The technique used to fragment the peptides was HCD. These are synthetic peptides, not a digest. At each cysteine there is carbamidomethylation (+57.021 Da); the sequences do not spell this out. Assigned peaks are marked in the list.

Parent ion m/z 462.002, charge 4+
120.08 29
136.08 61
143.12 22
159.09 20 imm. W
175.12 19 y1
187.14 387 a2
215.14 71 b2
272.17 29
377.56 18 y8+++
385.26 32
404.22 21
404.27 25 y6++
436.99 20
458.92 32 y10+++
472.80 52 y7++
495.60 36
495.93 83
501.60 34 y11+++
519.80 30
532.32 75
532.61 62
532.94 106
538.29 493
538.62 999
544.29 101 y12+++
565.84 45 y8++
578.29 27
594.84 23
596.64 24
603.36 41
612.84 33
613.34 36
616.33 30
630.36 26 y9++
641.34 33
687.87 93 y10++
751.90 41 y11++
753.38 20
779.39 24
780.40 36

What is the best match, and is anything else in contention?
1. TIQQDEWHLLHLRR [0.99]